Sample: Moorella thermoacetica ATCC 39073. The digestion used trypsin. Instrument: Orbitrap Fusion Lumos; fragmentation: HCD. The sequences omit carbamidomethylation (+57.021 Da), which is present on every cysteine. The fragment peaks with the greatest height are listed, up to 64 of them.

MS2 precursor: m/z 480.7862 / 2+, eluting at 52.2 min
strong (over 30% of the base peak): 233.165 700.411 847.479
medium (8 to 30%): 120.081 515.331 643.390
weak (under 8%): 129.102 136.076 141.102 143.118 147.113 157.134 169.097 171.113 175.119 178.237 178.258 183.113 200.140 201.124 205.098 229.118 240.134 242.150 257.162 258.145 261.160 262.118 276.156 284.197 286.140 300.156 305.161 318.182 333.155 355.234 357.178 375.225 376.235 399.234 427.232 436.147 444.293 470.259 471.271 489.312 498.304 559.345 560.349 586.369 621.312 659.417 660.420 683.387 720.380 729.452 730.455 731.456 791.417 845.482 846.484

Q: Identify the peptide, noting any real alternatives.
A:
1) IFGGAAGLVR, probability 99%

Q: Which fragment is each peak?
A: 120.081: Imm-F, 143.118: int GL-CO, 171.113: int GL, 175.119: y1, 205.098: int FG, 233.165: a2, 242.150: int AGL, 257.162: y2-NH3, 261.160: b2, 262.118: int FGG, 318.182: b3, 333.155: int FGGA, 444.293: y4, 498.304: y5-NH3, 515.331: y5, 586.369: y6, 643.390: y7, 683.387: y8-NH3, 700.411: y8, 847.479: y9
Likely co-fragmented peptide: LDAVALVEK (2+), giving 147.113: y1, 229.118: b2, 276.156: y2, 300.156: b3, 375.225: y3, 470.259: b5, 559.345: y5, 729.452: y7